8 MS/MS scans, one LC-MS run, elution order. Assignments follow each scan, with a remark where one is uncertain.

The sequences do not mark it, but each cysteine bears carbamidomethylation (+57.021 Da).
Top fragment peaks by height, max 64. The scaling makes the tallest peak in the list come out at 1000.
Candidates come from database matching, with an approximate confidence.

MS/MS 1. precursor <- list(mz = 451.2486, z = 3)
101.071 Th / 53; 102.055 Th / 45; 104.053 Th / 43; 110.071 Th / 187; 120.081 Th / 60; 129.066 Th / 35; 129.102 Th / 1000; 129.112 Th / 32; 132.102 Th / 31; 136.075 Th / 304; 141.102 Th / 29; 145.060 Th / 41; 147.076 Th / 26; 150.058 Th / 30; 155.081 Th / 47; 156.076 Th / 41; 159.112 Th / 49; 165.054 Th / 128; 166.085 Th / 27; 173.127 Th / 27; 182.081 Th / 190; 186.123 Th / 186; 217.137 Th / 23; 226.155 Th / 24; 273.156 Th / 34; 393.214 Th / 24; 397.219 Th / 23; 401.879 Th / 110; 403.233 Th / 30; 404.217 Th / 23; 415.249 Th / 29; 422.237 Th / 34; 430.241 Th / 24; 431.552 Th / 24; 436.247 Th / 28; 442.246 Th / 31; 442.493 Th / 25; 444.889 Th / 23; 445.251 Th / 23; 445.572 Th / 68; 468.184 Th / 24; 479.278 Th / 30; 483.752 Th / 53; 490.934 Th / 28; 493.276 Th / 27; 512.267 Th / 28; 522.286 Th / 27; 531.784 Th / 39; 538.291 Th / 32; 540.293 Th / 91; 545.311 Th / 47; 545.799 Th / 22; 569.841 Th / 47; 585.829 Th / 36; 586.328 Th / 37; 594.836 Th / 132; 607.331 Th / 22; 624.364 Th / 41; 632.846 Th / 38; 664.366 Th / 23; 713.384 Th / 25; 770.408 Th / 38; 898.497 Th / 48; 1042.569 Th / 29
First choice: SGKITRDVGAGKY
How sure: 0.99
PTMs: none
Theoretical neutral mass: 1350.7256 Da
Error: -1.2 ppm
Intensity explained: 27%
Bond coverage: 7 of 12
From protein: TP53-binding protein 1 (TP53BP1, Q12888)
Position in protein: 1503-1515
Stretches of unproven order: T5-A10
Assignments:
182.08: y1
483.75: y9^2+
540.29: y10^2+
403.23: y11^3+
632.85: y12^2+
422.24: y12^3+
145.06: b2
273.16: b3
493.28: b10^2+
1042.57: b11
585.83: b12^2+
147.08: y2-NH3^2+
531.78: y10-NH3^2+
445.25: precursor-H2O^3+
445.57: precursor-NH3^3+
129.11: imm(R)
136.08: imm(Y)
586.33: b12^2+ isotope

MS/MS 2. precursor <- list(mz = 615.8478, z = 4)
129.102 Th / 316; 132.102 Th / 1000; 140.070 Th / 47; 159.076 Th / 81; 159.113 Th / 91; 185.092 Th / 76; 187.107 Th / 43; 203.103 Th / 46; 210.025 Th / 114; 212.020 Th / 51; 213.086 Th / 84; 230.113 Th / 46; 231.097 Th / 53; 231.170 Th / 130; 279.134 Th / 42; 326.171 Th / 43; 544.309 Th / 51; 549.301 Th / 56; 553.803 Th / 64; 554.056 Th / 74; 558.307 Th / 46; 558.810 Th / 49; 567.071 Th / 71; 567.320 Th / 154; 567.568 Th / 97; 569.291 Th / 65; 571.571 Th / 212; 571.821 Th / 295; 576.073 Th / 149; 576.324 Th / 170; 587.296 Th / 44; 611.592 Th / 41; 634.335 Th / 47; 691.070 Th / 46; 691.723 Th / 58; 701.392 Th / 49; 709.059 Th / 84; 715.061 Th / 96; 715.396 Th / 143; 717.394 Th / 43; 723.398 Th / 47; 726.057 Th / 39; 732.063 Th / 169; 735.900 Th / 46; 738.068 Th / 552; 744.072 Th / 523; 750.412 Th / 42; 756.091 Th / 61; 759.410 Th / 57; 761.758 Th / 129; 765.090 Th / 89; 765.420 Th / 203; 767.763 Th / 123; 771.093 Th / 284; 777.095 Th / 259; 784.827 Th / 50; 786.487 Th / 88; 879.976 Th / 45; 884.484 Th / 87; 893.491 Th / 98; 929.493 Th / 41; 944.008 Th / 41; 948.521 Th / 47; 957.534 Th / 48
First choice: ETLKDQQEGKKGKTTIKTGASVL
How sure: 0.90
PTMs: none
Theoretical neutral mass: 2459.3595 Da
Error: +1.0 ppm
Intensity explained: 38%
Bond coverage: 7 of 22
From protein: ATP-dependent RNA helicase DDX1 (DDX1, Q92499)
Position in protein: 66-88
Stretches of unproven order: E1-T2, L3-K13, T14-I16, T18-A20
Assignments:
132.10: y1
231.17: y2
231.10: b2
735.90: b13^2+
893.49: b16^2+
957.53: b17^2+
715.06: b20^3+
744.07: b21^3+
777.10: b22^3+
213.09: b2-H2O
326.17: b3-H2O
569.29: b5-H2O
634.34: b11-H2O^2+
884.48: b16-H2O^2+
948.52: b17-H2O^2+
203.10: a2
611.59: precursor-NH3^4+
230.11: internal-TGA
715.40: b20^3+ isotope

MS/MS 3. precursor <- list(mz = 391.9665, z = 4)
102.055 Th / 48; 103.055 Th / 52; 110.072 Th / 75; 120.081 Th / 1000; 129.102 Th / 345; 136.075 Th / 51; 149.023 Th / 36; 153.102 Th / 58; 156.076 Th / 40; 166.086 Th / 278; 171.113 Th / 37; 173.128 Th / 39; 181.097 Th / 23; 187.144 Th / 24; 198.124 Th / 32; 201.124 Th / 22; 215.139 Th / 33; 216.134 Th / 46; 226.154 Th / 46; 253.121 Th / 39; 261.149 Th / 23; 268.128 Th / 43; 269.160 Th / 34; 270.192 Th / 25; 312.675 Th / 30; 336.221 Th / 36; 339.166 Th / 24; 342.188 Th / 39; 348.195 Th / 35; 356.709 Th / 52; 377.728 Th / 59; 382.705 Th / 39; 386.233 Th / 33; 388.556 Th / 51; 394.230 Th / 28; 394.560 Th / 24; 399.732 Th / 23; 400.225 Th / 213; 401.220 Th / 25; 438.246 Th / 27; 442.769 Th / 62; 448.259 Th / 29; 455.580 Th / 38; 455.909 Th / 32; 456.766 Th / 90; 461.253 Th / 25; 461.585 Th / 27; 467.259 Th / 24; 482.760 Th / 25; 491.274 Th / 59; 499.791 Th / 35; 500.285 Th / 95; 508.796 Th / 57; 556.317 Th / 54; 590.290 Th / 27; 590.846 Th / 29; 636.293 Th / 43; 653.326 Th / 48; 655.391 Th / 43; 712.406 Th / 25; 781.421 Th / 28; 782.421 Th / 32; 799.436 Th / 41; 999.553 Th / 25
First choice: KQRVEASISKANSF
How sure: 0.90
PTMs: none
Theoretical neutral mass: 1563.8369 Da
Error: -0.0 ppm
Intensity explained: 58%
Bond coverage: 6 of 13
From protein: Complement C4-A (C4A, P0C0L4)
Position in protein: 1165-1178
Stretches of unproven order: K1-A6, K10-N12
Assignments:
166.09: y1
253.12: y2
653.33: y6
712.41: b6
356.71: b6^2+
799.44: b7
400.23: b7^2+
456.77: b8^2+
999.55: b9
500.29: b9^2+
438.25: b12^3+
467.26: b13^3+
636.29: y6-NH3
120.08: b2-H2O^2+
312.68: b5-NH3^2+
348.20: b6-NH3^2+
781.42: b7-H2O
782.42: b7-NH3
448.26: b8-NH3^2+
491.27: b9-H2O^2+
590.85: b11-H2O^2+
173.13: internal-SI-CO
198.12: internal-SK-H2O
201.12: internal-SI
216.13: internal-SK
102.06: imm(E)

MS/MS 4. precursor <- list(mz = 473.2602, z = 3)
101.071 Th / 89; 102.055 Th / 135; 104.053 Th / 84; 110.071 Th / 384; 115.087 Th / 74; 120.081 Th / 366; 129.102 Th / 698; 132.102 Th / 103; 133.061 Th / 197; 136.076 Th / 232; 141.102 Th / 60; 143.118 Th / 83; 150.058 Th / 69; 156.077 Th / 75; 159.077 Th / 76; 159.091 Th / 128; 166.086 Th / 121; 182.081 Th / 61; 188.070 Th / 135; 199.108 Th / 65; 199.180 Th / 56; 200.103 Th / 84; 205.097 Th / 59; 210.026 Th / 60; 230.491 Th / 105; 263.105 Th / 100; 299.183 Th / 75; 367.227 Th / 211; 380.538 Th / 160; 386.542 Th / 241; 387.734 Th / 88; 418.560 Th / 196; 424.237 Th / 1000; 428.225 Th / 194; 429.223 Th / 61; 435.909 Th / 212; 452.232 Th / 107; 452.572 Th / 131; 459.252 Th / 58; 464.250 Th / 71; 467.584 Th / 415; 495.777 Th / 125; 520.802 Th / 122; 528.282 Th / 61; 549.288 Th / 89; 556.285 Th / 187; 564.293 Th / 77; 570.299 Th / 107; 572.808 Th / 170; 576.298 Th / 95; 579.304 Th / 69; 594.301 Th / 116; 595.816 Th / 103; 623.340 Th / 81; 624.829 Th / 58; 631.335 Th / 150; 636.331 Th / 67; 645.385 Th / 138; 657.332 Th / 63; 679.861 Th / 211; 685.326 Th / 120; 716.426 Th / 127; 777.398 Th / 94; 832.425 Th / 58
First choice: RAAEQEAARRIF
How sure: 0.99
PTMs: none
Theoretical neutral mass: 1416.7586 Da
Error: +0.1 ppm
Intensity explained: 29%
Bond coverage: 8 of 11
From protein: N-acetylaspartate synthetase (NAT8L, Q8N9F0)
Position in protein: 84-95
Stretches of unproven order: A7-R10
Assignments:
166.09: y1
367.23: y6^2+
495.78: y8^2+
595.82: y10^2+
631.34: y11^2+
299.18: b3
428.23: b4
556.29: b5
685.33: b6
570.30: b10^2+
645.39: y5-NH3
716.43: y6-NH3
657.33: a6
467.58: precursor-NH3^3+
101.07: imm(Q)
102.06: imm(E)
120.08: imm(F)

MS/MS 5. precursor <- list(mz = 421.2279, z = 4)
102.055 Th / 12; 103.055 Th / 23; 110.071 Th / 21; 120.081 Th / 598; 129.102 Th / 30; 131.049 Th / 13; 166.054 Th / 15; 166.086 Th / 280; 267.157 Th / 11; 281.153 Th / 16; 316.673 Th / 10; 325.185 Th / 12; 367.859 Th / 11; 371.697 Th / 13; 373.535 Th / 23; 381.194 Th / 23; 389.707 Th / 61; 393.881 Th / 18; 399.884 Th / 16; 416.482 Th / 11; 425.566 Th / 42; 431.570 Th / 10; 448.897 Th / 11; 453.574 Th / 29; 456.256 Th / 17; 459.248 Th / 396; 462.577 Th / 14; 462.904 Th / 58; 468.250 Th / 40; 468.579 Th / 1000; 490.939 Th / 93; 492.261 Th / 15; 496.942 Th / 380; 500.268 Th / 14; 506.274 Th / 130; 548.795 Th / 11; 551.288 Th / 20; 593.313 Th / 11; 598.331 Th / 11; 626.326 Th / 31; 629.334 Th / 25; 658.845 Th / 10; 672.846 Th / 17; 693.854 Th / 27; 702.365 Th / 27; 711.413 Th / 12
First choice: RQRHAEPSRVGELF
How sure: 0.90
PTMs: none
Theoretical neutral mass: 1680.8808 Da
Error: +1.0 ppm
Intensity explained: 65%
Bond coverage: 6 of 13
From protein: Alpha-internexin (INA, Q16352)
Position in protein: 130-143
Stretches of unproven order: R1-A5, P7-R9, V10-G11
Assignments:
166.09: y1
325.19: b5^2+
389.71: b6^2+
373.54: b9^3+
425.57: b11^3+
702.37: b12^2+
468.58: b12^3+
506.27: b13^3+
267.16: b2-H2O
281.15: b4-NH3^2+
316.67: b5-NH3^2+
381.19: b6-NH3^2+
551.29: b9-NH3^2+
629.33: b11-NH3^2+
693.85: b12-NH3^2+
626.33: internal-PSRVGE
102.06: imm(E)
110.07: imm(H)
120.08: imm(F)

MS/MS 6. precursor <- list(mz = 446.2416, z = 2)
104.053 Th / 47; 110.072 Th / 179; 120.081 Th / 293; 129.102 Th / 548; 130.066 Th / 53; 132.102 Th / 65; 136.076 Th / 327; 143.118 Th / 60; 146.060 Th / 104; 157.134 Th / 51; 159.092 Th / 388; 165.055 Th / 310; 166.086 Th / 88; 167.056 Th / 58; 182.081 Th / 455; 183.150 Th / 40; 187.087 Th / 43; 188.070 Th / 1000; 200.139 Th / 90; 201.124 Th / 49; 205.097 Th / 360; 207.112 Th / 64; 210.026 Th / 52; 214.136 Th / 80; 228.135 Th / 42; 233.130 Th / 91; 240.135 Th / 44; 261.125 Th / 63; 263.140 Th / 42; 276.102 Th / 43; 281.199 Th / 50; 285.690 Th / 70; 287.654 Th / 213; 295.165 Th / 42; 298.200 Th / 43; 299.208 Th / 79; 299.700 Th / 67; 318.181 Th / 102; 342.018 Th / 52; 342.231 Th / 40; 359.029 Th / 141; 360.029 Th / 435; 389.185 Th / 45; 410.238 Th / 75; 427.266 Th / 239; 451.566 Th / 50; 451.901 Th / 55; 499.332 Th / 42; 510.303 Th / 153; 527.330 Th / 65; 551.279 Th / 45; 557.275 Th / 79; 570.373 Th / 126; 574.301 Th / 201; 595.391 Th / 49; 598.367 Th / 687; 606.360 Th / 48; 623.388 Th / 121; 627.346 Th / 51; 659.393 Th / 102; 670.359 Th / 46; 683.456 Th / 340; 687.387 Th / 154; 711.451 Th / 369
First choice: KAVQM[+15.9949]LW
How sure: 0.70
Could also be: KGLQM[+15.9949]LW, probability 0.30
Assignments for the first candidate:
205.10: y1
318.18: y2
200.14: b2
299.21: b3
427.27: b4
214.14: b4^2+
574.30: b5
287.65: b5^2+
687.39: b6
187.09: y1-H2O
281.20: b3-H2O
410.24: b4-NH3
510.30: b5-CH4SO
557.28: b5-NH3
623.39: b6-CH4SO
670.36: b6-NH3
659.39: a6
389.19: internal-QM[+15.9949]L
104.05: imm(M)
159.09: imm(W)

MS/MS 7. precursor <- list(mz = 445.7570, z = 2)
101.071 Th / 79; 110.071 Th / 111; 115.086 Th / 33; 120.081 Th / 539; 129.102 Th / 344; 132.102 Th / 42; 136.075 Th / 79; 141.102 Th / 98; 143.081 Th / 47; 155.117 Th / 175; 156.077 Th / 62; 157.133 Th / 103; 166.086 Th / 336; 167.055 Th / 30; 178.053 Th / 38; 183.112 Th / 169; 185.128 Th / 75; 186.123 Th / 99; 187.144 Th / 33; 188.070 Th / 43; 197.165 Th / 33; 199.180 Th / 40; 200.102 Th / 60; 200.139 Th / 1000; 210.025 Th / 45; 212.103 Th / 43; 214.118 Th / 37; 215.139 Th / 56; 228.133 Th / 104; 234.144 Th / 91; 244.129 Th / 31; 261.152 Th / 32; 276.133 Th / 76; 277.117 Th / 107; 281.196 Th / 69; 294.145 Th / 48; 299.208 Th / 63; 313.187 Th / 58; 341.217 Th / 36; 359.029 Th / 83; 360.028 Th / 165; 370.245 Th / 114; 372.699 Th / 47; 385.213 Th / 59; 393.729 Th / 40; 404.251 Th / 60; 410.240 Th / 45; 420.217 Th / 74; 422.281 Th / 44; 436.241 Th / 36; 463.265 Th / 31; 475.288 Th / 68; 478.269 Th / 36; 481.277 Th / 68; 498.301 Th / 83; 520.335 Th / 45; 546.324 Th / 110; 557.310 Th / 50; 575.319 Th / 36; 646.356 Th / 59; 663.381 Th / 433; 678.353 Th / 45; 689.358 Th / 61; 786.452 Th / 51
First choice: NIGKLAQF
How sure: 0.98
PTMs: none
Theoretical neutral mass: 889.5022 Da
Error: -3.0 ppm
Intensity explained: 52%
Bond coverage: 4 of 7
From protein: ATP-dependent RNA helicase A (DHX9, Q08211)
Position in protein: 311-318
Stretches of unproven order: N1-I2, G3-K4, L5-A6
Assignments:
166.09: y1
294.15: y2
478.27: y4
663.38: y6
228.13: b2
276.13: y2-H2O
277.12: y2-NH3
646.36: y6-NH3
200.14: a2
157.13: internal-LA-CO
185.13: internal-LA
186.12: internal-GK
200.10: internal-AQ
299.21: internal-IGK
313.19: internal-LAQ
370.25: internal-GKLA
101.07: imm(Q)
120.08: imm(F)

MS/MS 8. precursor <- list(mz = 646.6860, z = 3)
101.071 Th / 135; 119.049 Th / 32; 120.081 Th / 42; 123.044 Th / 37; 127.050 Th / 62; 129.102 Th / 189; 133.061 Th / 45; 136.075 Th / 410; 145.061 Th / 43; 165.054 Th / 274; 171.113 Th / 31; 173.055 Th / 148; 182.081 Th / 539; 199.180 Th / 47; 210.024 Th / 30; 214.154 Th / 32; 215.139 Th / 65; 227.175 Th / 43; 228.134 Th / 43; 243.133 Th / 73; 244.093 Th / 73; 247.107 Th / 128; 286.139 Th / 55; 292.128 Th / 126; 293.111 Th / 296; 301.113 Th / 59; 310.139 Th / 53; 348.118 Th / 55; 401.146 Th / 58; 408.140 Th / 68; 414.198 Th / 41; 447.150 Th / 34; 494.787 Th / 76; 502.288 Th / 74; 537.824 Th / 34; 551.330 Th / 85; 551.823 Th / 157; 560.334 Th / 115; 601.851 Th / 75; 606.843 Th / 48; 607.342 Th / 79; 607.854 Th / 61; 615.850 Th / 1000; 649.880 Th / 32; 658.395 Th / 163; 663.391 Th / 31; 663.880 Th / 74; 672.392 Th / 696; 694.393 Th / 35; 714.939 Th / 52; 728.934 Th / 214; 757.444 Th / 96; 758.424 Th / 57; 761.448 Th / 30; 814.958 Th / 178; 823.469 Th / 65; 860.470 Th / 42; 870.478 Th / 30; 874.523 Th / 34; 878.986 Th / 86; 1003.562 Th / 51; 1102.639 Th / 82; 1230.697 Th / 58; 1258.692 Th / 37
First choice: IEKPRHIEVQILGDQY
How sure: 0.99
PTMs: none
Theoretical neutral mass: 1937.0371 Da
Error: -0.5 ppm
Intensity explained: 73%
Bond coverage: 11 of 15
From protein: Pyruvate carboxylase, mitochondrial (PC, P11498)
Position in protein: 239-254
Stretches of unproven order: I1-E2, K3-H6
Assignments:
182.08: y1
310.14: y2
243.13: b2
761.45: b6
874.52: b7
1003.56: b8
502.29: b8^2+
1102.64: b9
551.82: b9^2+
1230.70: b10
615.85: b10^2+
672.39: b11^2+
728.93: b12^2+
757.44: b13^2+
814.96: b14^2+
878.99: b15^2+
292.13: y2-H2O
293.11: y2-NH3
408.14: y3-NH3
606.84: b10-H2O^2+
607.34: b10-NH3^2+
663.39: b11-H2O^2+
663.88: b11-NH3^2+
870.48: b15-NH3^2+
215.14: a2
145.06: internal-GD-CO
171.11: internal-LG
173.06: internal-GD
199.18: internal-IL-CO
227.18: internal-IL
228.13: internal-VQ
244.09: internal-DQ
286.14: internal-LGD
301.11: internal-GDQ
414.20: internal-LGDQ
101.07: imm(Q)
136.08: imm(Y)

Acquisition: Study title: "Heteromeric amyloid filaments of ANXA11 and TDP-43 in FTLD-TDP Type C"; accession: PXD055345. In terms of species, the sample is from Homo sapiens. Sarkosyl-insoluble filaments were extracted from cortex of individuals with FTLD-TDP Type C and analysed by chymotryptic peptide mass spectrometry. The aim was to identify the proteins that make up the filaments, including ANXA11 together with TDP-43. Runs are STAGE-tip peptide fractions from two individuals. Experimental condition: material: prefrontal cortex, sarkosyl-insoluble filament extract; clinical group: FTLD-TDP type C; extract: sarkosyl-insoluble, chymotrypsin digest; fraction: 4. Protease for the digest: chymotrypsin. How were the spectra acquired? On Q Exactive Plus, using HCD.